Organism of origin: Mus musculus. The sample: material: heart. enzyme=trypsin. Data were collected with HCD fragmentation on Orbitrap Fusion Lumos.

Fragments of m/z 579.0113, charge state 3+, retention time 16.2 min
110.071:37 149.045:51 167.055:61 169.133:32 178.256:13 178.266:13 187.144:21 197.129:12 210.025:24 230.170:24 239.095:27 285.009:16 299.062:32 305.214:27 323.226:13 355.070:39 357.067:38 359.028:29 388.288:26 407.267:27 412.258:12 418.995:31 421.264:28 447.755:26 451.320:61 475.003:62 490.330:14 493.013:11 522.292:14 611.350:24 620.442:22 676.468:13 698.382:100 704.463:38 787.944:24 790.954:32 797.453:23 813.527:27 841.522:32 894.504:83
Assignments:
698.38 → y3
894.50 → y5
451.32 → y1
704.46 → b4
110.07 → immonium H
841.52 → b5
421.26 → b5^2
305.21 → whole tag
813.53 → a5
447.76 → y5^2
611.35 → y2
797.45 → y4
187.14 → a2
490.33 → int GK[TMTpro]
676.47 → a4
197.13 → b2-18
412.26 → b5-18^2
Proposed peptide: TLGK[TMTpro]HPVSC[Carbamidomethyl]K[TMTpro]
Confidence: 0.99
PTMs: a TMTpro tag on K4, carbamidomethylation on C9 and a TMTpro tag on K10; Molecular formula: C64[13C]14H133N17[15N]4O20S; Calculated mass: 1734.0108 Da; Precursor mass error: +0.8 ppm; Explained intensity: 47%; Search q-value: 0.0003; Protein match: Hydroxyacyl-coenzyme A dehydrogenase, mitochondrial (Hadh, Q61425); Position in protein: 203-212; Precursor neutral mass: 1734.012 Da; Order not fixed by the main ion series: T1-K4